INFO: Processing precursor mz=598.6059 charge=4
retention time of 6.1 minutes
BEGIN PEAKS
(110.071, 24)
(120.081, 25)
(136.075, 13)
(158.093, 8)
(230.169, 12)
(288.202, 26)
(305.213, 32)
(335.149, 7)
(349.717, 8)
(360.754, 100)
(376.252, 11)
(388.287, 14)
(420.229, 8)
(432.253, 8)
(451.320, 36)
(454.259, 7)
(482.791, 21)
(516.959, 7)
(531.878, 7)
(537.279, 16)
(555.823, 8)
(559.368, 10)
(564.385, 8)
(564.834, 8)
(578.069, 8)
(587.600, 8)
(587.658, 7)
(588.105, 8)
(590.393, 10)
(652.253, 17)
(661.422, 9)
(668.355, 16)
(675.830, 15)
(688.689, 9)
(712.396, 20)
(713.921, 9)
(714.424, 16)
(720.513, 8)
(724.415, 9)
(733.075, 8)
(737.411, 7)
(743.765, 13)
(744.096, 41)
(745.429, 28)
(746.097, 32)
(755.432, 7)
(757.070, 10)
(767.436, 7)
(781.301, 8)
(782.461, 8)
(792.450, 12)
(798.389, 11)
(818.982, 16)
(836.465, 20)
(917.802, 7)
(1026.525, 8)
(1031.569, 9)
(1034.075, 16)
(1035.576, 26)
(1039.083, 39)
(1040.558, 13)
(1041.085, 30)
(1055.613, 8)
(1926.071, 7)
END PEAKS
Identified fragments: 360.754 = y3(2+), 451.320 = y1, 305.213 = intact tag, 482.791 = y5(2+), 836.465 = b9(2+), 714.424 = b7(2+), 668.355 = b3, 136.075 = imm. Y, 376.252 = b1, 590.393 = y2-NH3, 661.422 = internal LK[TMTpro]D, 720.513 = y3, 767.436 = b4
Top candidate: [TMTpro]-AYEVLK[TMTpro]DEDLRK[TMTpro] (secure, 99%)
Chemical formula: C89[13C]21H182N20[15N]6O31
Theoretical neutral mass: 2390.3991 Da
Matched intensity: 30%
Protein match: DnaJ homolog subfamily C member 10 (DNAJC10, Q8IXB1)
Residues: 83-94
Measured neutral mass: 2390.394 Da
Order not shown by the fragments: Y2-E3, L5-D7, E8-D9, L10-R11

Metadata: The specimen is from Homo sapiens. Conditions of this sample: run type: fraction series; material: spinal cord tissue; extract: high-pH reversed-phase peptide fraction; fraction: 87. Proteolysis was carried out with trypsin. Note that the data were acquired on Orbitrap Astral with HCD fragmentation.